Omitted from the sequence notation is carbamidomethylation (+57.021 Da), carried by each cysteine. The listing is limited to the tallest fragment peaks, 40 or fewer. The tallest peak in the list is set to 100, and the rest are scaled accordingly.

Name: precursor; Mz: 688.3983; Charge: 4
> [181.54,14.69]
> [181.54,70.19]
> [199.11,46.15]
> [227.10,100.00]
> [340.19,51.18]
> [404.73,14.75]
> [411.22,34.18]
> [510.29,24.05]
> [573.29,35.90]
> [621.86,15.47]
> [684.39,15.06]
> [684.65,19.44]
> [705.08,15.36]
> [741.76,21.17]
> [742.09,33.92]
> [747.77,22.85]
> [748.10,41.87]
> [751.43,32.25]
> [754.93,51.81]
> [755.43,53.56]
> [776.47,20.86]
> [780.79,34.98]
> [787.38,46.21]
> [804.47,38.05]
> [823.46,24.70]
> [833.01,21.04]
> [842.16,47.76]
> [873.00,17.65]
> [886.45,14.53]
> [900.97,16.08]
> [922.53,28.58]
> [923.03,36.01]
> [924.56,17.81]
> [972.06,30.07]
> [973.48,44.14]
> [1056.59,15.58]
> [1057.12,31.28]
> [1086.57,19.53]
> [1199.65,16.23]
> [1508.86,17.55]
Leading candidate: PELAVQK(ac)VVVHPLVLLSVVDHFNR
Probability correct: 0.99
PTMs: acetylation on K7; Molecular formula: C128H208N34O33; Calculated mass: 2749.5643 Da; Precursor error: -0.1 ppm; Matched intensity: 80%; Cleavages seen: 16 of 23; Source protein: 26S proteasome non-ATPase regulatory subunit 7 (PSMD7, P51665); Organism: Homo sapiens; Observed mass: 2749.564 Da
Peak identities: 573.29 -> y4, 787.38 -> y6 +VD, 886.45 -> y7 +V, 973.48 -> y8 +S, 1086.57 -> y9 +L, 1199.65 -> y10 +L, 1508.86 -> y13 +PLV, 754.93 -> y13(2+), 823.46 -> y14(2+) +H, 873.00 -> y15(2+) +V, 922.53 -> y16(2+) +V, 972.06 -> y17(2+) +V, 1057.12 -> y18(2+) +K(ac), 705.08 -> y18(3+), 747.77 -> y19(3+) +Q, 780.79 -> y20(3+) +V, 804.47 -> y21(3+) +A, 842.16 -> y22(3+) +L, 227.10 -> b2 +PE, 340.19 -> b3 +L, 411.22 -> b4 +A, 510.29 -> b5 +V, 404.73 -> b7(2+) +QK(ac), 621.86 -> b11(2+), 776.47 -> b14(2+) +PLV, 833.01 -> b15(2+) +L, 199.11 -> a2, 748.10 -> y19(3+) M+1, 755.43 -> y13(2+) M+1, 923.03 -> y16(2+) M+1

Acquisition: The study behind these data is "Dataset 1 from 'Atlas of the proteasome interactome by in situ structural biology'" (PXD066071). Species of origin: Homo sapiens. Experimental condition: treatment: in situ SDA crosslinking with UV; fraction: SEC fraction 5. enzyme=trypsin. The experiment used Orbitrap Eclipse as its mass spectrometer.